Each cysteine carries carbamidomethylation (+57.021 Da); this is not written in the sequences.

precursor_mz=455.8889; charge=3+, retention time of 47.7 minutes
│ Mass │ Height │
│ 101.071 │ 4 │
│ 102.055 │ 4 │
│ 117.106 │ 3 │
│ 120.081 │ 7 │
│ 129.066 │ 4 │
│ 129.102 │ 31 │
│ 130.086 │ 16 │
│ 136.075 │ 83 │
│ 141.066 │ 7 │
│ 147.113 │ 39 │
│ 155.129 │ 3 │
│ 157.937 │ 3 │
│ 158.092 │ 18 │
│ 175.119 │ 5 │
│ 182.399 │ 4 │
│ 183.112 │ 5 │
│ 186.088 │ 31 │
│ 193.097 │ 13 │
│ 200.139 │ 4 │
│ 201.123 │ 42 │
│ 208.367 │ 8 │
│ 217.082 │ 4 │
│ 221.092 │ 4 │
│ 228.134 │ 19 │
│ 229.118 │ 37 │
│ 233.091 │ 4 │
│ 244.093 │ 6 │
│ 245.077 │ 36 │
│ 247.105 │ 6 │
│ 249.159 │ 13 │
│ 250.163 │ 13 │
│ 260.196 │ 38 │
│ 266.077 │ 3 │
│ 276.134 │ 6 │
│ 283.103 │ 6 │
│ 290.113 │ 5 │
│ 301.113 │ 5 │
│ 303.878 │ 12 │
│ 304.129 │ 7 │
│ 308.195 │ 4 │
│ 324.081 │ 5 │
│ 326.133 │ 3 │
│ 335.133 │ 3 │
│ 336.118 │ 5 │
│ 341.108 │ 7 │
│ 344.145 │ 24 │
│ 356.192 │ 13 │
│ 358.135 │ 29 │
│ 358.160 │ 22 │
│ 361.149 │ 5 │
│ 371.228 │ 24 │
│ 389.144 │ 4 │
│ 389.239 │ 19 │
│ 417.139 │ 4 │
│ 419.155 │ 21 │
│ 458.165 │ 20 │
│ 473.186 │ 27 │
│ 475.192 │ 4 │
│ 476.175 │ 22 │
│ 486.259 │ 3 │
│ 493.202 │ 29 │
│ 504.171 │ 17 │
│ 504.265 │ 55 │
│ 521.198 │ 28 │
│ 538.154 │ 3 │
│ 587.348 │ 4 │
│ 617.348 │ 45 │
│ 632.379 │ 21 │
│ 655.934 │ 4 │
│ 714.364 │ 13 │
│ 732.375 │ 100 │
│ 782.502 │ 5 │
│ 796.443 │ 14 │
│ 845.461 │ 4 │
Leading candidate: NADGYIDLDELK (prob. 0.99)
Mods: none
Monoisotopic mass: 1364.6460 Da
Error: -0.8 ppm
Stretches of unproven order: N1-A2
Labelled peaks: 102.055 [immonium E]; 129.102 [y1-H2O]; 130.086 [y1-NH3]; 136.075 [immonium Y]; 147.113 [y1]; 158.092 [a2]; 186.088 [b2]; 193.097 [GY-CO internal]; 201.123 [ID-CO internal]; 217.082 [DE-CO internal]; 221.092 [GY internal]; 229.118 [ID internal]; 244.093 [ADG internal]; 245.077 [DE internal]; 260.196 [y2]; 283.103 [b3-H2O]; 301.113 [b3]; 336.118 [DGY internal]; 341.108 [b4-NH3]; 344.145 [DLD internal]; 358.135 [b4]; 358.160 [LDE internal]; 371.228 [y3-H2O]; 389.239 [y3]; 473.186 [DLDE internal]; 486.259 [y4-H2O]; 493.202 [a5]; 504.171 [b5-NH3]; 504.265 [y4]; 521.198 [b5]; 617.348 [y5]; 714.364 [y6-H2O]; 732.375 [y6]; 845.461 [y7]

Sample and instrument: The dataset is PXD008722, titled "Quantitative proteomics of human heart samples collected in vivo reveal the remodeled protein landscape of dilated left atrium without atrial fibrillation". The material is from Homo sapiens. Sample details: material: right atrium biopsy; clinical group: mitral valve regurgitation; fraction: 4. For digestion, trypsin was used. MS2 spectra: HCD, acquired on Q Exactive.